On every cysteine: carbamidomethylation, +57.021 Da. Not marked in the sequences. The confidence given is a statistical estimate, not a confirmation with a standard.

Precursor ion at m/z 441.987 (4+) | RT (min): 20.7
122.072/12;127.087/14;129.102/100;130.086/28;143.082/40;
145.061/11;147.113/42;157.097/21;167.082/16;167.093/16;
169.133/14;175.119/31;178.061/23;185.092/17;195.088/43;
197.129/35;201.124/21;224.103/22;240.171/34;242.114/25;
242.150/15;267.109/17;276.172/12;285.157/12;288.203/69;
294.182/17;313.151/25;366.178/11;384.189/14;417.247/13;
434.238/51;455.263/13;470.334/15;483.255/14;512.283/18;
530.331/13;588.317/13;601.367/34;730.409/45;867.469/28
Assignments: {"175.119": "y1", "288.203": "y2", "417.247": "y3", "530.331": "y4", "601.367": "y5", "730.409": "y6", "867.469": "y7", "434.238": "y7++", "512.283": "y9++", "143.082": "b2", "242.150": "b3", "483.255": "b6", "455.263": "a6", "224.103": "internal-PSG-H2O", "242.114": "internal-PSG", "313.151": "internal-PSGA", "366.178": "internal-VHE"}
Putative IDs:
- AAVPSGASTGVHEALELR, 99%
Molecular formula: C75H125N23O26
Monoisotopic mass: 1763.9166 Da
Share of listed intensity explained: 46%
Backbone bonds with an ion: 11 of 17
Neutral mass: 1763.919 Da
Order not fixed by the main ion series: P4-G6, A7-T9, G10-V11

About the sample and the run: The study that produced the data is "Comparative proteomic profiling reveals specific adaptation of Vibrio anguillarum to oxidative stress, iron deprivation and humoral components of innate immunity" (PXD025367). Cultures in LB with 2% salt (LBs20) at 25°C harvested at several OD600 values or grown in M9va with salmon serum; pellet and secretome separated, bead homogenization, TCA precipitation, trypsin digestion, nanoLC-MS/MS on Ultimate 3000 with Q Exactive. The protease used was trypsin. Precursors were fragmented using HCD; instrument: Q Exactive.